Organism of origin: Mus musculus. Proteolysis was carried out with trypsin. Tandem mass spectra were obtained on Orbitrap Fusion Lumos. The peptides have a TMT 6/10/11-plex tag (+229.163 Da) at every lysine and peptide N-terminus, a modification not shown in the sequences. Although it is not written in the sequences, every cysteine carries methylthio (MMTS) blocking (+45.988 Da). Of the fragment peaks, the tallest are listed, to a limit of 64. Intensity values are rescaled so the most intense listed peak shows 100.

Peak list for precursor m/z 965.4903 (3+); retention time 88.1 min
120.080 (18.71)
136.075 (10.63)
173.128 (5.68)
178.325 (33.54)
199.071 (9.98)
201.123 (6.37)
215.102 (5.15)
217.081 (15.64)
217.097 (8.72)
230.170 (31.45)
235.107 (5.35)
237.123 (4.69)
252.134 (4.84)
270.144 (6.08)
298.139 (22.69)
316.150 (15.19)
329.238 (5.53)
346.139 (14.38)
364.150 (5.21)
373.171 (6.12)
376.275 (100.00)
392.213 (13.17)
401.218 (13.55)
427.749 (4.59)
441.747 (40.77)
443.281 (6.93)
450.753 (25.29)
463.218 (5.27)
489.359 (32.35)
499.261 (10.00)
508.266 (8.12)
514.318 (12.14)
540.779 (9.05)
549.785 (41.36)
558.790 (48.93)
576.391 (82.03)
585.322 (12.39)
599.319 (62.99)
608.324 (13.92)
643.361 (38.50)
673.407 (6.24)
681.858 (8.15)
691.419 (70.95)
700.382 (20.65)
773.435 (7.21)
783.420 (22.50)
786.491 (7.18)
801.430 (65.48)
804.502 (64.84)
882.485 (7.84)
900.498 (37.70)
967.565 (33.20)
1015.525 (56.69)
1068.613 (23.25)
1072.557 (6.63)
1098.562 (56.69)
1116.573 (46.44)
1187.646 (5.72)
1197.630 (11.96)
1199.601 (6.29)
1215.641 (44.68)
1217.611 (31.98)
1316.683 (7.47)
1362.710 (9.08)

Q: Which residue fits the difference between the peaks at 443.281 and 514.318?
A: The step is 71.037; alanine (A) has residue mass 71.037 and matches it.

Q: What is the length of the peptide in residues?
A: 22 amino acid residues.

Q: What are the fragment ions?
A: Imm-F (120.080); Imm-Y (136.075); internal TV-CO (173.128); internal DT-H2O (199.071); internal TV (201.123); internal VD (215.102); internal DT (217.081); internal FS-H2O (217.097); cleaved tag (230.170); internal FS (235.107); internal TVD-H2O (298.139); internal TVD (316.150); b1 (329.238); internal FSE-H2O (346.139); internal FSE (364.150); internal GTVD (373.171); y1 (376.275); b2 (443.281); internal DTVF (463.218); y2 (489.359); b3 (514.318); y3 (576.391); b4 (643.361); y4-H2O (673.407); y4 (691.419); b5 (700.382); a6 (773.435); b6-H2O (783.420); y5-H2O (786.491); b6 (801.430); y5 (804.502); b7-H2O (882.485); b7 (900.498); y6 (967.565); b8 (1015.525); y7 (1068.613); b9-H2O (1098.562); b9 (1116.573); a10 (1187.646); b10-H2O (1197.630); y8-H2O (1199.601); b10 (1215.641); y8 (1217.611); y9 (1316.683); b11 (1362.710)

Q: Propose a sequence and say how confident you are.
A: VNAEGTVDTVFSEVCTYLDSLK (confidence 0.99)

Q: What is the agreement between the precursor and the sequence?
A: Against the calculated m/z of 965.4904, the error is -0.1 ppm.

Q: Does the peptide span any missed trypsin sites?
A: Count: 0.

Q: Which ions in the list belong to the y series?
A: y1, y2, y3, y4, y5, y6, y7, y8 and y9.

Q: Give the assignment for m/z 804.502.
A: It is y5 at m/z 804.502: the last 5 residues (LDSLK), charge 1+.